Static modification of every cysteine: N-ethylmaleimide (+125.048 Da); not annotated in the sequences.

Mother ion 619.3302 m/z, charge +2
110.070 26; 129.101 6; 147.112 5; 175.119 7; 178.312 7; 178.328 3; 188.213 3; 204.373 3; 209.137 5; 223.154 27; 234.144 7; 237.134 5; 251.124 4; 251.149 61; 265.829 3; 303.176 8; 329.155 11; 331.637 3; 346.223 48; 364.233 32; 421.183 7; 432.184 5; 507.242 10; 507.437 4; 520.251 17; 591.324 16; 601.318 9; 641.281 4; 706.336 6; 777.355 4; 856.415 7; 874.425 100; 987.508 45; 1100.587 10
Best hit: HLIPAAQSGESK (0.99)
PTMs: none | Formula: C53H88N16O18 | Calculated mass: 1236.6463 Da | Precursor error: -0.3 ppm | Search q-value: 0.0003 | Precursor neutral mass: 1236.646 Da | Residues the ladder does not order: P4-A5, A6-Q7, S8-E10
What each peak is:
110.070 26 "imm. H"; 129.101 6 "y1-H2O"; 147.112 5 "y1"; 175.119 7 "?"; 178.312 7 "?"; 178.328 3 "?"; 188.213 3 "?"; 204.373 3 "?"; 209.137 5 "?"; 223.154 27 "a2"; 234.144 7 "y2"; 237.134 5 "?"; 251.124 4 "?"; 251.149 61 "b2"; 265.829 3 "?"; 303.176 8 "?"; 329.155 11 "?"; 331.637 3 "?"; 346.223 48 "b3-H2O"; 364.233 32 "b3"; 421.183 7 "?"; 432.184 5 "?"; 507.242 10 "y5"; 507.437 4 "?"; 520.251 17 "?"; 591.324 16 "?"; 601.318 9 "?"; 641.281 4 "?"; 706.336 6 "y7"; 777.355 4 "?"; 856.415 7 "y9-H2O"; 874.425 100 "y9"; 987.508 45 "y10"; 1100.587 10 "y11"

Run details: Organisms in this study: Yarrowia lipolytica and Rhodotorula toruloides. Recorded for this sample: strain: IFO0880; material: cells; method: label-free data-dependent acquisition, Orbitrap Fusion Lumos. The protein sample was treated with trypsin for digestion. Fragmentation type: HCD.